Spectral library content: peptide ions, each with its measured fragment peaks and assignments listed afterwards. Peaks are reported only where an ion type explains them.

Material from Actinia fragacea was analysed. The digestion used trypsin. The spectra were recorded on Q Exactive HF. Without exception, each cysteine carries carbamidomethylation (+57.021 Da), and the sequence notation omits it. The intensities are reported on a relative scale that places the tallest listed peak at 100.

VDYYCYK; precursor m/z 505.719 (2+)
129.102[57] (y1-H2O);
130.086[24] (y1-NH3);
133.043[21] (imm C(cam));
136.075[100] (imm Y);
147.112[40] (y1);
187.107[50] (a2);
215.102[33] (b2);
251.102[14] (DY-CO internal);
279.097[16] (DY internal);
296.105[18] (YC-CO internal);
310.175[34] (y2);
324.101[18] (YC internal);
442.160[11] (DYY internal);
470.205[56] (y3);
487.163[21] (YYC internal);
633.268[44] (y4);
796.331[48] (y5);
911.357[62] (y6)
Estimated probability: 0.99